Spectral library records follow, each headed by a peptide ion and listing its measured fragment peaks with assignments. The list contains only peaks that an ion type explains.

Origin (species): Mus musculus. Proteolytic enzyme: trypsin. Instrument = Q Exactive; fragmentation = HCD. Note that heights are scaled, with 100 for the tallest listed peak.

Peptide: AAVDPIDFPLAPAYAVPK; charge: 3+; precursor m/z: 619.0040
129.102 28 y1-H2O
130.085 15 y1-NH3
136.075 100 Y immonium
143.080 18 b2
147.112 29 y1
226.154 14 y2-H2O
242.149 15 b3
244.165 64 y2
326.170 39 int DPI
332.159 24 int PAY
373.214 27 y7++
403.195 59 int APAY
441.198 18 int DPID
454.222 21 b5
473.238 14 int PIDF
502.264 38 int PAYAV
577.335 13 y5
648.370 17 y6
682.337 11 b7
745.423 44 y7
816.461 17 y8
829.407 46 b8
1026.600 14 y10
ID confidence: 99%